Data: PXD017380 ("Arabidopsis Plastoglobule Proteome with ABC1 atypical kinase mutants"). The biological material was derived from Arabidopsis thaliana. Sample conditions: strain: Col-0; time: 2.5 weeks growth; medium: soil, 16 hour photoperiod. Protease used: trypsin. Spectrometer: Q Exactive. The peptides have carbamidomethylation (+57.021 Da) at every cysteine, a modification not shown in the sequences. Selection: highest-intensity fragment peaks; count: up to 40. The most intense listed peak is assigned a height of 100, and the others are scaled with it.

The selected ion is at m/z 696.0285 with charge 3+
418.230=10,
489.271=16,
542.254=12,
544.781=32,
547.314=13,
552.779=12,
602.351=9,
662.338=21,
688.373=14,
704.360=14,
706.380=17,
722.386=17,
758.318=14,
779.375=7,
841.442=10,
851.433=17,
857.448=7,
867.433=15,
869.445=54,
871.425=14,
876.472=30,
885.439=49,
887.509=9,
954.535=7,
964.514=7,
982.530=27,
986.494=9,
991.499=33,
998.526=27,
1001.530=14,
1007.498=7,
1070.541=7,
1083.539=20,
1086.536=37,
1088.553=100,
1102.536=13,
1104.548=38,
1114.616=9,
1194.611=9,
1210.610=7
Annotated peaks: 547.314 = y5, 662.338 = y6 +D, 876.472 = y8 +LT, 991.499 = y9 +D, 1104.548 = y10 +P[+15.9949], 552.779 = y10++, 841.442 = y15++, 706.380 = b6, 869.445 = b7 +Y, 982.530 = b8 +L, 1210.610 = b10 +P[+15.9949]D, 1086.536 = y10-H2O, 688.373 = b6-H2O, 851.433 = b7-H2O, 964.514 = b8-H2O, 704.360 = b12-NH3++, 954.535 = a8
Top candidate: KFETLSYLP[+15.9949]DLTDSELAK
P(correct): 35%